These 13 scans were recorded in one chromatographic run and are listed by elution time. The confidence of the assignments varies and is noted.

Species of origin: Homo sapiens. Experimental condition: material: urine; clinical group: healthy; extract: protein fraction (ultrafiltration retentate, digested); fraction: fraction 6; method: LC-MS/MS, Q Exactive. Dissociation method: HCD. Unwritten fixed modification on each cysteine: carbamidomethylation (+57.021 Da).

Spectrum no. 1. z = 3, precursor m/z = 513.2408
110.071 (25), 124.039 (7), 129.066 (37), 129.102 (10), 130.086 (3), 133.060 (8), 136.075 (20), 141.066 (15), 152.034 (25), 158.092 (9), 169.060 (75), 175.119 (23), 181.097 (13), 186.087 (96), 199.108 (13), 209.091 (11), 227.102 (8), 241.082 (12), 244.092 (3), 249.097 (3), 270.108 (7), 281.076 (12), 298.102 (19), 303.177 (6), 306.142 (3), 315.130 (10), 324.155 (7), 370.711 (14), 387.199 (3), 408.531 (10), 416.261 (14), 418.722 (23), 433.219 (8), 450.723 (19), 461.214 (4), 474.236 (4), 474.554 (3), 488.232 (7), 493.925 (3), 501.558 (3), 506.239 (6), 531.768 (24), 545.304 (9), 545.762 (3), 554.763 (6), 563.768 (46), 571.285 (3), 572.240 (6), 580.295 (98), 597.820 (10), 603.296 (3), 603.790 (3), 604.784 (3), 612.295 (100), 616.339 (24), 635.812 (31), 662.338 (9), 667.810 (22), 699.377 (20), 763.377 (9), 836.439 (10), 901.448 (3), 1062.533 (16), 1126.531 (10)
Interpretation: GQEPPEHM(ox)AELQR [0.99]
Observed mass: 1536.701 Da
Interpreted peaks:
612.30,y10++
580.30,y10-CH4SO++
186.09,b2
169.06,b2-NH3
563.77,y9++
110.07,imm H
531.77,y9-CH4SO++
616.34,y5
418.72,y7-CH4SO++
175.12,y1
667.81,y11-H2O++
699.38,y6-CH4SO
298.10,b3-NH3
450.72,y7++
1062.53,y9-CH4SO
416.26,y3
199.11,internal EP-CO
209.09,internal EP-H2O
1126.53,y9
315.13,b3
408.53,y10+++
836.44,y7-CH4SO
763.38,y6
545.30,y4
158.09,a2
227.10,internal EP
324.16,internal EPP
506.24,y8-H2O++
554.76,y9-H2O++
303.18,y2
461.21,internal PPEH
306.14,internal EPP-H2O

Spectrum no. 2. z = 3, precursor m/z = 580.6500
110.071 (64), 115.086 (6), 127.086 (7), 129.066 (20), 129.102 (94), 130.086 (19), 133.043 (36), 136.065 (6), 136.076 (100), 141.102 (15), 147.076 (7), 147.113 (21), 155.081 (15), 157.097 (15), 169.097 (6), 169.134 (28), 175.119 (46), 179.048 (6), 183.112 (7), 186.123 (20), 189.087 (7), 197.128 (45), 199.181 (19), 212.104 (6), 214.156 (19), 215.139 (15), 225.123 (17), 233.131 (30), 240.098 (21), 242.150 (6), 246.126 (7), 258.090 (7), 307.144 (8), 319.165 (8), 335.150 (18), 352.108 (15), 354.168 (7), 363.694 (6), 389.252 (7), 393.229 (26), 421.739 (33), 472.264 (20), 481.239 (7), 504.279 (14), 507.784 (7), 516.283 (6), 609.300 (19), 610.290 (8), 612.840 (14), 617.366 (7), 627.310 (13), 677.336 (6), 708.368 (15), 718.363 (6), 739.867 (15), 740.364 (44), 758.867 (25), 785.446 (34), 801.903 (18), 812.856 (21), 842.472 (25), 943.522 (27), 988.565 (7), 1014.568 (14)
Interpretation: QLEQQVATGPALDNKK [0.99]
Observed mass: 1738.928 Da
Interpreted peaks:
129.10,y1-H2O
785.45,y7
421.74,y8++
943.52,y9
393.23,y7++
842.47,y8
147.11,y1
472.26,y9++
130.09,y1-NH3
609.30,b5-H2O
214.16,a2
225.12,b2-NH3
708.37,b6-H2O
612.84,y12-NH3++
1014.57,y10
504.28,y4
627.31,b5
610.29,b5-NH3
507.78,y10++
617.37,y5
481.24,b4-H2O
389.25,y3
354.17,b3-NH3
242.15,b2

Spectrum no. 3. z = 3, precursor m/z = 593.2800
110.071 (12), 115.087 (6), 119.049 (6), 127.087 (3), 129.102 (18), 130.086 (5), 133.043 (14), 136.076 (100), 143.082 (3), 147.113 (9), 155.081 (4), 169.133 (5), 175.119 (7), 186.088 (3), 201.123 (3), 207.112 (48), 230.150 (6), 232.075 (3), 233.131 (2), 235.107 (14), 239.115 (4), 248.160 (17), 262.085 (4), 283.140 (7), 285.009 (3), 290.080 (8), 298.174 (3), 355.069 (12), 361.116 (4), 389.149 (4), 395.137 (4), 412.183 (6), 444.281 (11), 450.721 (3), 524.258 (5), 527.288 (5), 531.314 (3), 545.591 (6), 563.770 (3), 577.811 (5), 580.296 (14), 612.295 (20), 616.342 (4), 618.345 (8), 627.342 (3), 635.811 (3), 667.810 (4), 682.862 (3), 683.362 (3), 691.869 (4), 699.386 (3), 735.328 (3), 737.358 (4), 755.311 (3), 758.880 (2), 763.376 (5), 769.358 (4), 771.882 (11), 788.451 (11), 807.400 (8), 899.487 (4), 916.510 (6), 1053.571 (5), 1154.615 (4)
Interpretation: YACEVTHQGLSSPVTK with an M+1 precursor [0.90]
Observed mass: 1776.818 Da (M+1 peak)
Interpreted peaks:
136.08,imm Y
207.11,a2
129.10,y1-H2O
248.16,y2
235.11,b2
133.04,imm C(cam)
110.07,imm H
771.88,y14++
788.45,y8
444.28,y4
147.11,y1
807.40,y15++
290.08,internal CE
618.35,y6
230.15,y2-H2O
916.51,y9
527.29,y10++
130.09,y1-NH3
577.81,y11++
1053.57,y10
691.87,y13++
262.09,internal CE-CO
395.14,b3
239.12,internal TH
1154.62,y11
899.49,y9-NH3
361.12,internal ACE
389.15,internal CEV
627.34,y12++
232.08,internal AC
186.09,internal QG
298.17,internal PVT
683.36,y13-H2O++ isotope
531.31,y5
682.86,y13-H2O++
201.12,internal VT

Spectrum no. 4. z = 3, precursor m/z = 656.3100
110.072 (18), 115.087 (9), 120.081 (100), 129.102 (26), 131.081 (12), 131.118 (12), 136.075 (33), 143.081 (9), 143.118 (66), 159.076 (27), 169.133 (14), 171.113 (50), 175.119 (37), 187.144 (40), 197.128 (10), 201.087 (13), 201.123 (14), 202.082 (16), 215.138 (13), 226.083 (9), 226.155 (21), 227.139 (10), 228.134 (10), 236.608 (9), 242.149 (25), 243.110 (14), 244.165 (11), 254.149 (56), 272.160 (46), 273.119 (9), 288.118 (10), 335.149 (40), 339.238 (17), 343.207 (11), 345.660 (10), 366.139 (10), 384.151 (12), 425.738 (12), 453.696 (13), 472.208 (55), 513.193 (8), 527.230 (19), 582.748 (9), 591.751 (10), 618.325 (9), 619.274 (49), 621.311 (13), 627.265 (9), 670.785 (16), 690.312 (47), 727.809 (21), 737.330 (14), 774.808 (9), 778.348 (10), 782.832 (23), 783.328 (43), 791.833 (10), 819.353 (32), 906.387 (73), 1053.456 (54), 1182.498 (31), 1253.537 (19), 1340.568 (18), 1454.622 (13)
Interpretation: IGTLQNSAEFSEAFHCR [0.99]
Observed mass: 1965.908 Da
Interpreted peaks:
120.08,imm F
906.39,y7
143.12,a2
254.15,b3-H2O
472.21,y3
1053.46,y8
171.11,b2
619.27,y4
690.31,y5
272.16,b3
783.33,y13-NH3++
187.14,internal TL-CO
335.15,y2
175.12,y1
819.35,y6
1182.50,y9
159.08,internal GT
242.15,internal LQ
782.83,y13-H2O++
727.81,y12++
1253.54,y10
527.23,y8++
110.07,imm H
1340.57,y11
670.79,y11++
202.08,internal NS
243.11,internal QN
201.09,internal AE
215.14,internal TL
453.70,y7++
1454.62,y12
131.08,internal GT-CO
244.17,a3
345.66,y5++
197.13,internal TL-H2O
791.83,y13++
288.12,internal SAE
591.75,y9++
627.27,y10++
236.61,y3++
273.12,internal NSA
582.75,y9-H2O++

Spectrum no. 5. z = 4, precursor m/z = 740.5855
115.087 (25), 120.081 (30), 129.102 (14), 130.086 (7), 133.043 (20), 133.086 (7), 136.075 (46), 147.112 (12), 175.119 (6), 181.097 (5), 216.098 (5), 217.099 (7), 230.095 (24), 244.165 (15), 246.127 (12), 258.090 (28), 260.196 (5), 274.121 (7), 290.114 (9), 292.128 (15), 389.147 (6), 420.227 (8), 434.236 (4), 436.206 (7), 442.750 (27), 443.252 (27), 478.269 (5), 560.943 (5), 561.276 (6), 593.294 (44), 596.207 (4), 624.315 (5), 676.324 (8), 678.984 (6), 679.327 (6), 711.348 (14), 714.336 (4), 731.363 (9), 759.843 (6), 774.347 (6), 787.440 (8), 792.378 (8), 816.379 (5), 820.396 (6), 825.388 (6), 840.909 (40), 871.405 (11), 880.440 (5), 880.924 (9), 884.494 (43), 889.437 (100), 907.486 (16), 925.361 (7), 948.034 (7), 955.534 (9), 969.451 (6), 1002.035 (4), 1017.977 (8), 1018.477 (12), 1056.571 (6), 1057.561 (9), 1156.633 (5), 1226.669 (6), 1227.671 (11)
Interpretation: GSYQCIDTPCPPNYQRDPVSGFCLK [0.99]
Observed mass: 2958.313 Da
Interpreted peaks:
889.44,y15++
136.08,imm Y
593.29,y15+++
840.91,y14++
120.08,imm F
258.09,internal PC
230.10,internal PC-CO
133.04,imm C(cam)
292.13,internal YQ
129.10,y1-H2O
711.35,y6
1018.48,y17++ isotope
246.13,internal CI-CO
147.11,y1
290.11,b3-H2O
880.92,y15-NH3++
1017.98,y17++
420.23,y3
792.38,y13++
130.09,y1-NH3
925.36,b8
274.12,internal CI
389.15,internal CID
678.98,y17+++
774.35,internal PNYQRD
969.45,y16++
561.28,y14+++ isotope
260.20,y2
624.32,y5
560.94,y14+++
596.21,b5

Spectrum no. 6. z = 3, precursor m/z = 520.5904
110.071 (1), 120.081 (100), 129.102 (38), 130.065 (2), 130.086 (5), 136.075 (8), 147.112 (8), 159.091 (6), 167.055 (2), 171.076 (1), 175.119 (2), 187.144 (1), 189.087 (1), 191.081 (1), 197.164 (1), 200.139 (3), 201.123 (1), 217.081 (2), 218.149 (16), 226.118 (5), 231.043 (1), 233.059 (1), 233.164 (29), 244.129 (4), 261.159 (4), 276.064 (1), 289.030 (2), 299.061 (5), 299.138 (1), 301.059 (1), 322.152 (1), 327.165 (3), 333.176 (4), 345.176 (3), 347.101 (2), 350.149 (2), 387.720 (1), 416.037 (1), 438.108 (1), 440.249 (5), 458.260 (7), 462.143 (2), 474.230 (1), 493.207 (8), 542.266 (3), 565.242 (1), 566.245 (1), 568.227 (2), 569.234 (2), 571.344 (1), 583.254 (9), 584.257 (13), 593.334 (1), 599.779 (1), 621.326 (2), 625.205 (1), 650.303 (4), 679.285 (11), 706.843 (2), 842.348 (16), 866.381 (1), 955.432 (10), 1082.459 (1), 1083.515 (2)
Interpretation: FLTDKLYWCDAK [0.99]
Observed mass: 1558.749 Da
Interpreted peaks:
120.08,imm F
129.10,y1-H2O
233.16,a2
842.35,y6
218.15,y2
679.29,y5
955.43,y7
493.21,y4
136.08,imm Y
147.11,y1
458.26,internal LTDK
159.09,imm W
130.09,y1-NH3
261.16,b2
650.30,y10++
244.13,internal DK
333.18,y3
345.18,internal TDK
542.27,y8++
200.14,y2-H2O
327.17,internal TDK-H2O
350.15,internal YW
217.08,internal TD
462.14,internal WCD
706.84,y11++
347.10,internal CDA
599.78,y9++
276.06,internal CD
189.09,internal TD-CO
201.12,y2-NH3
322.15,internal YW-CO
625.21,internal YWCD

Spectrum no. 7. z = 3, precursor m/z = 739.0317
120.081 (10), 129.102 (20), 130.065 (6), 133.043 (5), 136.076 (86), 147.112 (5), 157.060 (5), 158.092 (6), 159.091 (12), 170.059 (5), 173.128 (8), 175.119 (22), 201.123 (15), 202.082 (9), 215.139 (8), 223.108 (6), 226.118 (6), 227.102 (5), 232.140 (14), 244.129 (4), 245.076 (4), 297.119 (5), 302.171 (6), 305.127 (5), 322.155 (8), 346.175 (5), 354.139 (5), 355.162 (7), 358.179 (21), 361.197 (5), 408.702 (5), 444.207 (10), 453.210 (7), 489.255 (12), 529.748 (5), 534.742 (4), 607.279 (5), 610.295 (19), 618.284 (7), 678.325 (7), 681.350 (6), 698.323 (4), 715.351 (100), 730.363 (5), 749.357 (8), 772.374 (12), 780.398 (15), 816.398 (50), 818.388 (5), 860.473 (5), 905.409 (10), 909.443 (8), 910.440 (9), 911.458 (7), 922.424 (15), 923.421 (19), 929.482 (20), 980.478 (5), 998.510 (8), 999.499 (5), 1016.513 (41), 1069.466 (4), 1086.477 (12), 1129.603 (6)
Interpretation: SNNKYAASSYLSLTPEQWR [0.99]
Observed mass: 2214.073 Da
Interpreted peaks:
715.35,y5
136.08,imm Y
816.40,y6
1016.51,y8
175.12,y1
358.18,y5++
929.48,y7
923.42,b9
201.12,internal LS
159.09,imm W
1086.48,b10
489.26,y3
905.41,b9-H2O
202.08,b2
749.36,b7
215.14,internal LT
173.13,internal LS-CO
998.51,y8-H2O
678.33,b6
355.16,internal PEQ
453.21,b9-H2O++
681.35,y11-H2O++
302.17,internal SLT
158.09,y1-NH3
1129.60,y9
607.28,b5
227.10,internal PE
361.20,y2
408.70,y6++
534.74,b10-H2O++
698.32,y5-NH3

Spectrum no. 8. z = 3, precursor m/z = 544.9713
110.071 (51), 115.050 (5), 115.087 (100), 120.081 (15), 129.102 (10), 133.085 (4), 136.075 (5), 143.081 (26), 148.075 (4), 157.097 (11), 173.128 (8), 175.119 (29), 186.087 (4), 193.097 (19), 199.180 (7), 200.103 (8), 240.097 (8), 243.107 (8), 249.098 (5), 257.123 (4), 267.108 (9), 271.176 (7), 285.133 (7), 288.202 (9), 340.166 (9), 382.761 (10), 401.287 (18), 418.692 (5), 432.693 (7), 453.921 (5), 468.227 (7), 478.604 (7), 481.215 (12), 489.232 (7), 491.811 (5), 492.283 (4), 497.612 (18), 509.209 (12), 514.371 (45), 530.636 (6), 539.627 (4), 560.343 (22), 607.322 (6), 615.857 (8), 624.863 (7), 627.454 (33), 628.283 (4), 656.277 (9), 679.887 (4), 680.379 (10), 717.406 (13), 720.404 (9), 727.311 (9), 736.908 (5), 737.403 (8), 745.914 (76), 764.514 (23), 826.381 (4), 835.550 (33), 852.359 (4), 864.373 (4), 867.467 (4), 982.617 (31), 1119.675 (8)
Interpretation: (carb)-VGGQEHFAHLLILR [0.99]
Observed mass: 1631.892 Da
Interpreted peaks:
115.09,a1
745.91,y13++
110.07,imm H
514.37,y4
627.45,y5
835.55,y7
982.62,y8
175.12,y1
143.08,b1
764.51,y6
560.34,y9++
401.29,y3
497.61,y13+++
120.08,imm F
717.41,y12++
382.76,y6++
680.38,y11-NH3++
288.20,y2
267.11,internal EH
615.86,y10-H2O++
200.10,b2
243.11,internal GGQ
737.40,y13-NH3++
1119.68,y9
624.86,y10++
285.13,internal HF
271.18,y2-NH3
478.60,y12+++
249.10,internal EH-H2O
115.05,internal GG
736.91,y13-H2O++
491.81,y8++
257.12,b3
852.36,b8-NH3
679.89,y11-H2O++
186.09,internal GQ

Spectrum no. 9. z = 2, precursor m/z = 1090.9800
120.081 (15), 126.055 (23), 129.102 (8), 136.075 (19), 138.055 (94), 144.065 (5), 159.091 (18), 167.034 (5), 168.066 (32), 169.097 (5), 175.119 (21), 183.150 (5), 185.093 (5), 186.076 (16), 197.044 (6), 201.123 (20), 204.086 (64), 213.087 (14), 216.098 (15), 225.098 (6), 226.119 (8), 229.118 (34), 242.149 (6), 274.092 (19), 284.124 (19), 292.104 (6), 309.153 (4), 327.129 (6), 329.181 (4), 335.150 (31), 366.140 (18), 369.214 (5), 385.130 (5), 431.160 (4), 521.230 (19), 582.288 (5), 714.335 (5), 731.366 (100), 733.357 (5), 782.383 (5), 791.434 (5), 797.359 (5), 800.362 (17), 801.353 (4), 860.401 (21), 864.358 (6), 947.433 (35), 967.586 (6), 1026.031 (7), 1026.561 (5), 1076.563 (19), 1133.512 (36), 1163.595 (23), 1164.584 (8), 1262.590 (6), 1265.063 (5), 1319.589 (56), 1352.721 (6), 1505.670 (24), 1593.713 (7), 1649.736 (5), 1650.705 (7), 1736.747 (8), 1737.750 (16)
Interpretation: VESQSGSWGEWSEPLWCR with an M+1 precursor [0.90]
Observed mass: 2179.945 Da (M+1 peak)
Interpreted peaks:
731.37,y5
1319.59,y10
1133.51,y8
947.43,y7
229.12,b2
335.15,y2
1505.67,y11
860.40,y6
175.12,y1
201.12,a2
521.23,y3
159.09,imm W
1737.75,y14 isotope
216.10,internal SQ
1736.75,y14
1649.74,y13
714.34,y5-NH3

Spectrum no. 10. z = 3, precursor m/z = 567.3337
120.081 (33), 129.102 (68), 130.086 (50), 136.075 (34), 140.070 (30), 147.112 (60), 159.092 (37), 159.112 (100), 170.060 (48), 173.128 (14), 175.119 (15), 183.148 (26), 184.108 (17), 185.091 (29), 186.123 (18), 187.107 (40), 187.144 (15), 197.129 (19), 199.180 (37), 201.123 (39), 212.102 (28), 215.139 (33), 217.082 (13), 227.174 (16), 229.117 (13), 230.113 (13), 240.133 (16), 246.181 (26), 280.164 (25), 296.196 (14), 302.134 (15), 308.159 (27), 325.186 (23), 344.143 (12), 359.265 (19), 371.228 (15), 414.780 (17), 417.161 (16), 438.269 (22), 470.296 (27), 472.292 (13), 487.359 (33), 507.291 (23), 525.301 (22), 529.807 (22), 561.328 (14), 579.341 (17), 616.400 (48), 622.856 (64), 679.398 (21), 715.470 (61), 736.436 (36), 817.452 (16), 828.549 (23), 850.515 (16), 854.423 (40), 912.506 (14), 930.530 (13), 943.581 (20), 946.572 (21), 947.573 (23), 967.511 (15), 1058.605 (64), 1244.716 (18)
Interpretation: QTLLSVDDLVEKLVK [0.99]
Observed mass: 1698.979 Da
Interpreted peaks:
159.11,internal SV-CO
129.10,y1-H2O
1058.61,y9
622.86,y11++
715.47,y6
147.11,y1
130.09,y1-NH3
616.40,y5
187.11,internal SV
854.42,b8-H2O
201.12,internal LS
199.18,internal LL-CO
215.14,internal TL
487.36,y4
212.10,b2-H2O
470.30,internal LVEK
246.18,y2
828.55,y7
325.19,b3-H2O
438.27,b4-H2O
529.81,y9++
525.30,b5-H2O
679.40,y12++
943.58,y8
359.27,y3
197.13,internal TL-H2O
1244.72,y11
414.78,y7++
579.34,y10++
227.17,internal LL
417.16,internal SVDD
187.14,internal TL-CO
967.51,b9-H2O
302.13,internal SVD
371.23,internal EKL
173.13,internal LS-CO
561.33,precursor-H2O+++
230.11,b2
472.29,y8++
229.12,internal DL
344.14,internal DDL

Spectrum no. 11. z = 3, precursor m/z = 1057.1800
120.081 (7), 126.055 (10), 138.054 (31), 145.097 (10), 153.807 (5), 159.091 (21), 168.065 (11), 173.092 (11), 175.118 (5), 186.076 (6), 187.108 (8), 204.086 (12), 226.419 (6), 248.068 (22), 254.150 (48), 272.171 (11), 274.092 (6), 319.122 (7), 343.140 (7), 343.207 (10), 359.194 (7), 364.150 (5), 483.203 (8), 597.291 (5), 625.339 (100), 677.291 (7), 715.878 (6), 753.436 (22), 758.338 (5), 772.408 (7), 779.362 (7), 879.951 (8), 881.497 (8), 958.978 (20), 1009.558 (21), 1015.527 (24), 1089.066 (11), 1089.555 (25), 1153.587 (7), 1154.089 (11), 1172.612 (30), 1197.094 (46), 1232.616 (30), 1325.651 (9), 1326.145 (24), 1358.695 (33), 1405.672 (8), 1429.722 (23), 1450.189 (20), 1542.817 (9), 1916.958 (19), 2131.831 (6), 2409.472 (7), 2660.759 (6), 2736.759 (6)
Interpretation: (ac)-ATLSCRASQSVSSSYLAWYQQKPGQAPR [0.90]
Observed mass: 3168.518 Da
Interpreted peaks:
625.34,y6
1358.70,y11
1172.61,y10
1429.72,y12
753.44,y7
1009.56,y9
159.09,imm W
272.17,y2
343.21,y3
1542.82,y13
1405.67,b25-NH3++
187.11,a2
881.50,y8
175.12,y1

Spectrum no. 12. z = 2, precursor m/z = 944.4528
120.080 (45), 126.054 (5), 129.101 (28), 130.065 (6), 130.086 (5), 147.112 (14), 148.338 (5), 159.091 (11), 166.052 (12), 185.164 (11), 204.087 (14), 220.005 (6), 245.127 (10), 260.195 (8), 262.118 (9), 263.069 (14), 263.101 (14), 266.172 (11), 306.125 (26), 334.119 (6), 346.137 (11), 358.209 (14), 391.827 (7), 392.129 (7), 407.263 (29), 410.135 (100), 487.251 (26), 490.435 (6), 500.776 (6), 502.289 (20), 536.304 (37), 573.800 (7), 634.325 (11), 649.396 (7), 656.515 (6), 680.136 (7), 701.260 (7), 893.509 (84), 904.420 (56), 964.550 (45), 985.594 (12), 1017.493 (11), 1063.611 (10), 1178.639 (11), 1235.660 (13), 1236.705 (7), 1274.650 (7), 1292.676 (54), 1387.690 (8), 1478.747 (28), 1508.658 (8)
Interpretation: FDM(ox)WGGDVAPFIEFLK [0.99]
Observed mass: 1886.891 Da
Interpreted peaks:
410.14,b3
893.51,y7
1292.68,y12
964.55,y8
120.08,imm F
536.30,y4
407.26,y3
1478.75,y13
129.10,y1-H2O
487.25,internal PFIE
306.13,internal M(ox)W-CO
263.07,internal DM(ox)
263.10,b2
147.11,y1
358.21,internal PFI
1235.66,y11
1178.64,y10
159.09,imm W
346.14,b3-CH4SO
1063.61,y9
245.13,internal PF
260.20,y2
392.13,b3-H2O
334.12,internal M(ox)W
130.09,y1-NH3

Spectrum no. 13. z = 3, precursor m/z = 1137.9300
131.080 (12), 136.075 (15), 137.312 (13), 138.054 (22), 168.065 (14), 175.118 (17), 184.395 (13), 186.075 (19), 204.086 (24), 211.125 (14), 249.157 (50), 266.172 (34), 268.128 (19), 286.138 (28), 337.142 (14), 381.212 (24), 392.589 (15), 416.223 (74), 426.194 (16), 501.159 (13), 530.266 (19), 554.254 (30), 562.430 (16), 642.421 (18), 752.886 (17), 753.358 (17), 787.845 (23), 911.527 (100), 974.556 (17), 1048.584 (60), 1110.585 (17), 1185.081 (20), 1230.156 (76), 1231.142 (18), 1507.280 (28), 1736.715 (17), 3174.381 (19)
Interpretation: SPTLPEQAQPWGAPVEVESFLVHPGDLLQLR with an M+1 precursor [0.50]
Observed mass: 3410.768 Da (M+1 peak)
Interpreted peaks:
911.53,y8
1230.16,y22++
1048.58,y9
554.25,internal PEQAQ
286.14,b3
381.21,b4-H2O
268.13,b3-H2O
642.42,y5
175.12,y1
426.19,internal PEQA